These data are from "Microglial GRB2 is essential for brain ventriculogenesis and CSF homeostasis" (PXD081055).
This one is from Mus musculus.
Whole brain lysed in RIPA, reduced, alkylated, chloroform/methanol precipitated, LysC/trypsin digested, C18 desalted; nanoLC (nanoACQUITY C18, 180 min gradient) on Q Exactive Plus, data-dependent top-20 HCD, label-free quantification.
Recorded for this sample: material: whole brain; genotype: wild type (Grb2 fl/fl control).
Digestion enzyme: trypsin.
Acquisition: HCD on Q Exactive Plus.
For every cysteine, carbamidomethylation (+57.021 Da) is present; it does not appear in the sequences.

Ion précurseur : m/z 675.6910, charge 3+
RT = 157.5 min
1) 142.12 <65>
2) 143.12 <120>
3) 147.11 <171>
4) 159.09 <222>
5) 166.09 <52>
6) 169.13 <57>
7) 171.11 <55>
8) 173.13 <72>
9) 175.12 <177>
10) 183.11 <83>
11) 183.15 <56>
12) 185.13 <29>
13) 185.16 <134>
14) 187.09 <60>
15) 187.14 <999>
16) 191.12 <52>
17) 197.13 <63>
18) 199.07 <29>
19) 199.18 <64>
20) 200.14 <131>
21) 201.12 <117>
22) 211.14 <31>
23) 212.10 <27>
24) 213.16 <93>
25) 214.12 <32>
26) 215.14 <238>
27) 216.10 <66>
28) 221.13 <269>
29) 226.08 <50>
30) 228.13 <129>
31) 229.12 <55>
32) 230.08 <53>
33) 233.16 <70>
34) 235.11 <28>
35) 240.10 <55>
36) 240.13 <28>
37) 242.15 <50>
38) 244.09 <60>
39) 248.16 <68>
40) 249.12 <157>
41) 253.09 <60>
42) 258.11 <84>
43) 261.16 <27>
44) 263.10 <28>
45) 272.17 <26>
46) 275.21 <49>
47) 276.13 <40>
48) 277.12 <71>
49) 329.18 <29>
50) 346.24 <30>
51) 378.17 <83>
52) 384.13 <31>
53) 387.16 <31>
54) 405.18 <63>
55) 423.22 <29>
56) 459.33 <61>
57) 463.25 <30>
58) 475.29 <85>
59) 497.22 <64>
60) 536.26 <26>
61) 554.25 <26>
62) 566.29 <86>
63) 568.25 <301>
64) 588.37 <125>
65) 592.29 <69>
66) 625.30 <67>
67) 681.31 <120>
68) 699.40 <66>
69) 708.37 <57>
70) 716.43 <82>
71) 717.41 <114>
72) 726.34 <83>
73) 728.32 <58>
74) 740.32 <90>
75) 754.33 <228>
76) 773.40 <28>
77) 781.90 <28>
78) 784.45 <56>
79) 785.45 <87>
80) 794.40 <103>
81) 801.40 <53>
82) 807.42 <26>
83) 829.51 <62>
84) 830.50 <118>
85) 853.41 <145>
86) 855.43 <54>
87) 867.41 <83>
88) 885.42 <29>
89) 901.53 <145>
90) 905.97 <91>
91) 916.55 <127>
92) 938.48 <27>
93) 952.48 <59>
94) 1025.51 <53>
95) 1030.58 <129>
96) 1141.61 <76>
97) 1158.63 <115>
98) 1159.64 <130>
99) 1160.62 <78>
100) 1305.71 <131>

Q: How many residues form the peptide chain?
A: It contains 17 residues.

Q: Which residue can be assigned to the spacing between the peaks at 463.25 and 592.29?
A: Difference 129.04, in line with glutamate (E) (residue mass 129.04).

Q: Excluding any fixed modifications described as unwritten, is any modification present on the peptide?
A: No, nothing to report.

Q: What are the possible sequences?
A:
* TITFEQFQEALEELAKK - 99%

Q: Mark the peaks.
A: 147.11 y1 | 275.21 y2 | 346.24 y3 | 459.33 y4 | 588.37 y5 | 717.41 y6 | 830.50 y7 | 901.53 y8 | 1030.58 y9 | 1158.63 y10 | 1305.71 y11 | 781.90 y13++ | 855.43 y14++ | 905.97 y15++ | 215.14 b2 | 463.25 b4 | 592.29 b5 | 867.41 b7 | 699.40 y6-H2O | 1141.61 y10-NH3 | 708.37 y12-H2O++ | 773.40 y13-NH3++ | 197.13 b2-H2O | 187.14 a2 | 378.17 internal TFE | 387.16 internal FEQ-H2O | 405.18 internal FEQ | 1159.64 y10 13C

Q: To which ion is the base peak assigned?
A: The ion at m/z 187.14 is a2, corresponding to the first 2 residues (TI), charge 1+, minus CO.

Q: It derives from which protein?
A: Tubulin polymerization-promoting protein (Tppp, Q7TQD2), residues 109 to 125.

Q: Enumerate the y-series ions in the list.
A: y1, y2, y3, y4, y5, y6, y7, y8, y9, y10, y11, y13, y14 and y15.

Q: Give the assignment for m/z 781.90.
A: Assignment for m/z 781.90: y13++, i.e. the last 13 residues (EQFQEALEELAKK), charge 2+.